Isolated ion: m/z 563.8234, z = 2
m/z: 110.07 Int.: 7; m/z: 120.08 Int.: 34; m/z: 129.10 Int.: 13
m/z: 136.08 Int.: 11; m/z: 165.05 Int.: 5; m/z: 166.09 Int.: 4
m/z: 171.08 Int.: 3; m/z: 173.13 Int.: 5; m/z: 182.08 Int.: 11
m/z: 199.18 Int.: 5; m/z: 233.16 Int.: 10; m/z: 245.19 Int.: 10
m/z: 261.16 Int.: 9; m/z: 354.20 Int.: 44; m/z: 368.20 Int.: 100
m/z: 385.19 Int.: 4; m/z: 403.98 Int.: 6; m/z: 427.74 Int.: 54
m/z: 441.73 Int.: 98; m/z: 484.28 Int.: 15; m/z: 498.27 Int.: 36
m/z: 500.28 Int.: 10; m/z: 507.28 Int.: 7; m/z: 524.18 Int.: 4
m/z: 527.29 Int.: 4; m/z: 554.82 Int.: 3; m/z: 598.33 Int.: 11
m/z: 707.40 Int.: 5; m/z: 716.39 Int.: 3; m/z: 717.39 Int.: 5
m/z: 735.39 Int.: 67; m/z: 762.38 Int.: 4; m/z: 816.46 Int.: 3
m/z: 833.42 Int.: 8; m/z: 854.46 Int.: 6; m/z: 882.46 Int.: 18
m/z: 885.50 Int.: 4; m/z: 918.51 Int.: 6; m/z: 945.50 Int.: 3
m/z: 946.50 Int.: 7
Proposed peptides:
* IQREAHFLL	0.99
Modified residues: none
Elemental formula: C52H83N15O13
Calculated mass: 1125.6295 Da
Precursor mass error: +2.5 ppm
Intensity explained: 65%
Bonds covered: 7 of 8
From protein: Cytochrome P450 2E1 (CYP2E1, P05181)
Measured neutral mass: 1125.632 Da
Order not shown by the fragments: R3-E4
Marked peaks:
  110.07 immonium H
  120.08 immonium F
  233.16 FL-CO internal
  245.19 y2
  261.16 FL internal
  368.20 b6 2+
  441.73 b7 2+
  498.27 b8 2+
  507.28 y8 2+
  527.29 b4
  554.82 precursor-H2O 2+
  598.33 b5
  707.40 a6
  735.39 b6
  854.46 a7
  882.46 b7
  885.50 y7

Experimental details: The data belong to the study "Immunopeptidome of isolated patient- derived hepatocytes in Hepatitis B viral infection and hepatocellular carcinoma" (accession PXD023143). Species sampled: Homo sapiens. Conditions of this sample: extract: HLA-I bound peptides (immunoprecipitation). Keep in mind that nobody digested this sample with a protease before measuring it. Run on Orbitrap Fusion Lumos, fragmented with HCD.